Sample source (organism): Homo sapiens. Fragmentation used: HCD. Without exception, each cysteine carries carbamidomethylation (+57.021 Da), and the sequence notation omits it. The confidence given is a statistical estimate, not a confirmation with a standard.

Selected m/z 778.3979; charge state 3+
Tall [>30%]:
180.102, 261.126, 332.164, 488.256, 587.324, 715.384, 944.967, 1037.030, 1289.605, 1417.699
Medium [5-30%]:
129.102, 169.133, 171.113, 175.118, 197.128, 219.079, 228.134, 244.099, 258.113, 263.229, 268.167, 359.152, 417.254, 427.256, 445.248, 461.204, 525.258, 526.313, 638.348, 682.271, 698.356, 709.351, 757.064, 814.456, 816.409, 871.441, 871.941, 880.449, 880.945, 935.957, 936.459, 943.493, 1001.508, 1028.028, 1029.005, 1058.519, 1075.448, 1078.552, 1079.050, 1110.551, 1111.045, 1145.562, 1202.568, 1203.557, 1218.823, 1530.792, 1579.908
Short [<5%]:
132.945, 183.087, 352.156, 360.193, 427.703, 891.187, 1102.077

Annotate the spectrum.
175.12: y1
488.26: y4
587.32: y5
715.38: y6
814.46: y7
943.49: y8
1058.52: y9
1145.56: y10
1202.57: y11
1289.61: y12
1417.70: y13
709.35: y13++
1530.79: y14
816.41: y15++
880.45: y16++
944.97: y17++
1001.51: y18++
1037.03: y19++
1110.55: y20++
261.13: b2
332.16: b3
445.25: b4
698.36: y6-NH3
871.44: y16-H2O++
871.94: y16-NH3++
935.96: y17-H2O++
936.46: y17-NH3++
1028.03: y19-H2O++
1078.55: y20-CH4SO++
197.13: b2-CH4SO
268.17: b3-CH4SO
638.35: b6-CH4SO
417.25: a4
757.06: precursor-CH4SO+++
219.08: internal M[Oxidation]A
228.13: internal VQ
461.20: internal M[Oxidation]AIE
880.95: y16++ 13C
1079.05: y20-CH4SO++ 13C
1111.05: y20++ 13C

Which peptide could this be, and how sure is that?
IM[Oxidation]AIEQTIKSGSDEVQVGQQR (prob. 0.99)